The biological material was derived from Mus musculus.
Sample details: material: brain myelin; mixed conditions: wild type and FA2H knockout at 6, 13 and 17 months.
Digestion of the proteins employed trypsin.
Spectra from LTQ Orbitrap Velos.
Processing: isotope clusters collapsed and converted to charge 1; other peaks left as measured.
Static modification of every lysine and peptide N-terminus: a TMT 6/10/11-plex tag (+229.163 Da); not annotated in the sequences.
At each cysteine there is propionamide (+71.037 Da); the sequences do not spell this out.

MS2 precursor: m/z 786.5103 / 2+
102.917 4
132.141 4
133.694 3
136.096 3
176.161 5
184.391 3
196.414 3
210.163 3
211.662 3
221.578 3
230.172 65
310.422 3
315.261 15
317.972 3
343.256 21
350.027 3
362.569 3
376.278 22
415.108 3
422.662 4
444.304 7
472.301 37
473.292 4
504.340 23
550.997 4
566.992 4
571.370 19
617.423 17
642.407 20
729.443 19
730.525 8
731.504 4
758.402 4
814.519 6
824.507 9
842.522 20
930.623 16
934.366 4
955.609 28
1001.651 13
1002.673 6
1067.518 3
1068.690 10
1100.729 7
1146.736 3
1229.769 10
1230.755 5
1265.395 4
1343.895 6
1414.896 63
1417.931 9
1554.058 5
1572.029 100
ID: LEVASLLLQK
How sure: very high, 99%
Formula: C67[13C]8H132N14[15N]2O19; Precursor error: -0.2 ppm; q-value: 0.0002; Protein match: Ankyrin-3 (Ank3, G5E8K5); Position in protein: 561-570; Organism: Mus musculus; Precursor neutral mass: 1571.006 Da; Stretches of unproven order: none
Explained peaks:
  230.172 whole tag
  315.261 a1
  343.256 b1
  376.278 y1
  444.304 a2
  472.301 b2
  504.340 y2
  571.370 b3
  617.423 y3
  642.407 b4
  729.443 b5
  824.507 b6-H2O
  842.522 b6
  930.623 y6
  955.609 b7
  1068.690 b8
  1100.729 y8
  1229.769 y9
  1572.029 precursor